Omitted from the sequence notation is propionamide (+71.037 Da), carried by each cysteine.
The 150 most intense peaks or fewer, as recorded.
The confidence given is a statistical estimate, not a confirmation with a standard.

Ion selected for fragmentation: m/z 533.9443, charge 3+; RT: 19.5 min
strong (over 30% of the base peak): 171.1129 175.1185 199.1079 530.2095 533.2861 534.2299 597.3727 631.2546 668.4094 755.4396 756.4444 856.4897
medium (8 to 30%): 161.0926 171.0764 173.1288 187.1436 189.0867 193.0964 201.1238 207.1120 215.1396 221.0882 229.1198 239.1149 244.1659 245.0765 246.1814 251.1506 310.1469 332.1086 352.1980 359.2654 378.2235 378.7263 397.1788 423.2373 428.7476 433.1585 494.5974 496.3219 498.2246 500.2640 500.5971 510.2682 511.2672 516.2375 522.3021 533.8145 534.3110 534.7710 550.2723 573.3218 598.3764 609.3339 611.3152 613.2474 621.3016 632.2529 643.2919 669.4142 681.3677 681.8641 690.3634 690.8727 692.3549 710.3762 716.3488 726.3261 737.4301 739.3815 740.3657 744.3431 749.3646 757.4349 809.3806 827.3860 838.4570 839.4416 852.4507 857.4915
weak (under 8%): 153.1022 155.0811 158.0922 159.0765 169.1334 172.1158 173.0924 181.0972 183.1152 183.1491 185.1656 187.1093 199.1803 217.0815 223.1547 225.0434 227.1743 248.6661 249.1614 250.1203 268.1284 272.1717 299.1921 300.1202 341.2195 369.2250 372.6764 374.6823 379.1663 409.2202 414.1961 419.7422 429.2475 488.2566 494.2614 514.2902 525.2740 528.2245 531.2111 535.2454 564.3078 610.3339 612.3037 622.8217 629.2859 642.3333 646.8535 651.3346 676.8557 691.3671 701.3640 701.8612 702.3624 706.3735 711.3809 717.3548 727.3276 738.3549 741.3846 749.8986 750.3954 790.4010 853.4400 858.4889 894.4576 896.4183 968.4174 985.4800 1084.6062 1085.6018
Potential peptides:
  TPTSEDLTSATHIVK (confidence 99%)
Modified residues: none; Elemental formula: C68H114N18O26; Precursor mass error: -2.6 ppm; Termini: one end was not made by the enzyme; Residues the ladder does not order: T3-E5, V14-K15
Annotated peaks:
  246.1814 y2
  359.2654 y3
  496.3219 y4
  248.6661 y4^2
  597.3727 y5
  299.1921 y5^2
  668.4094 y6
  755.4396 y7
  378.2235 y7^2
  856.4897 y8
  428.7476 y8^2
  1084.6062 y10
  701.3640 y13^2
  749.8986 y14^2
  500.2640 y14^3
  199.1079 b2
  631.2546 b6
  744.3431 b7
  737.4301 y7-18
  419.7422 y8-18^2
  642.3333 y12-17^2
  692.3549 y13-18^2
  741.3846 y14-17^2
  181.0972 b2-18
  498.2246 b5-18
  613.2474 b6-18
  726.3261 b7-18
  827.3860 b8-18
  171.1129 a2
  716.3488 a7
  155.0811 internal AT-18
  159.0765 internal SA
  161.0926 internal TS-28
  171.0764 internal TS-18
  173.0924 internal AT
  187.1436 internal LT-28
  189.0867 internal TS
  201.1238 internal DL-28
  215.1396 internal LT
  217.0815 internal SE
  223.1547 internal HI-28
  229.1198 internal DL
  239.1149 internal TH
  245.0765 internal ED
  251.1506 internal HI
  332.1086 internal SED
  352.1980 internal THI
  423.2373 internal ATHI
  433.1585 internal TSED
  530.2095 internal PTSED
  643.2919 internal PTSEDL
  172.1158 a2+i
  378.7263 y7^2+i
  429.2475 y8^2+i
  500.5971 y14^3+i
  531.2111 internal PTSED+i
  598.3764 y5+i
  632.2529 b6+i
  669.4142 y6+i
  701.8612 y13^2+i
  702.3624 y13^2+2i
  717.3548 a7+i
  727.3276 b7-18+i
  750.3954 y14^2+i
  756.4444 y7+i
  857.4915 y8+i
  858.4889 y8+2i
  1085.6018 y10+i

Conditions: enzyme=trypsin. Spectra were recorded on Orbitrap Exploris 240 using HCD fragmentation.